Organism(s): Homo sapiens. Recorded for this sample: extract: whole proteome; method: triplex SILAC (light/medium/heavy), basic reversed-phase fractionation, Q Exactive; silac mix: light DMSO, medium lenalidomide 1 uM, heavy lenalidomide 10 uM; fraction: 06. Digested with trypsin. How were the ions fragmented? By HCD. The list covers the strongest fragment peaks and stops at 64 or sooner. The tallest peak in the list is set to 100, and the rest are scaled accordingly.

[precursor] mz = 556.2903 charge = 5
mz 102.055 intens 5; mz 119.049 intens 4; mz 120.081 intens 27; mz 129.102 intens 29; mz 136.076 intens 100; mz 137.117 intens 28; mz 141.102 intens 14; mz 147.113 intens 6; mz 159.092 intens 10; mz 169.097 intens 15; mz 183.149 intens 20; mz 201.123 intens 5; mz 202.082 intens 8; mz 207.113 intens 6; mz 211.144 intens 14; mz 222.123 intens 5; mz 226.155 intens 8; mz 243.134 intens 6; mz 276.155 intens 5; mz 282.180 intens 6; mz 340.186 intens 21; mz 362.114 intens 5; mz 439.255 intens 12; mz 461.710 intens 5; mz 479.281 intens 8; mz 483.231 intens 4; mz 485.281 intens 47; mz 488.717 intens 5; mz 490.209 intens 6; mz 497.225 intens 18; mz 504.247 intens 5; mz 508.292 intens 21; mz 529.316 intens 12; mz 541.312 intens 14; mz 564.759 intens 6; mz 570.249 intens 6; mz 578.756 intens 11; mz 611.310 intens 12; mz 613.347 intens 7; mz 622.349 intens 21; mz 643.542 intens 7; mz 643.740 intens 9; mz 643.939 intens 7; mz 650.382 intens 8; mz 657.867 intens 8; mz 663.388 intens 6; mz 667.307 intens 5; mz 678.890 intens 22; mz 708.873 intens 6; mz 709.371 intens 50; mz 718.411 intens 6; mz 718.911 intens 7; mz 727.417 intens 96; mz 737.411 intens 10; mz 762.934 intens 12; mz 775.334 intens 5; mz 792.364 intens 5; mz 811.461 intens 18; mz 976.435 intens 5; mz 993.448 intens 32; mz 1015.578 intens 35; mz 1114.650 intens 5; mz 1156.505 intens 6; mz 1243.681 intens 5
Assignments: 147.113 = y1 +K; 276.155 = y2 +E; 1015.578 = y8; 508.292 = y8++; 1114.650 = y9 +V; 1243.681 = y10 +E; 622.349 = y10++; 678.890 = y11++ +L; 727.417 = y12++ +P; 485.281 = y12+++; 762.934 = y13++ +A; 811.461 = y14++ +P; 541.312 = y14+++; 202.082 = b2 +SN; 362.114 = b3 +C[+57.0215]; 490.209 = b4 +K; 775.334 = b7 +PST; 461.710 = b8++ +F; 993.448 = b9 +A; 497.225 = b9++; 1156.505 = b10 +Y; 578.756 = b10++; 129.102 = y1-H2O; 613.347 = y10-H2O++; 718.411 = y12-H2O++; 718.911 = y12-NH3++; 488.717 = b9-NH3++; 570.249 = b10-NH3++; 141.102 = int PA-CO; 169.097 = int PA; 183.149 = int PL-CO; 211.144 = int PL; 226.155 = int KP; 243.134 = int LE; 282.180 = int APL; 340.186 = int PLE; 439.255 = int PLEV; 504.247 = int PSTFA; 667.307 = int PSTFAY; 102.055 = immonium E; 120.081 = immonium F; 136.076 = immonium Y
Proposed peptide: SNC[+57.0215]KPSTFAYPAPLEVPKEKEKEK
Probability: 99%
Mods: carbamidomethylation on C3
Molecular formula: C124H197N31O39S
Calculated monoisotopic mass: 2776.4106 Da
Matched intensity: 77%
Backbone bonds with an ion: 15 of 23
From protein: 26S proteasome non-ATPase regulatory subunit 1 (PSMD1, Q99460)
Position in protein: 804-827
Taxon: Homo sapiens
Measured neutral mass: 2776.415 Da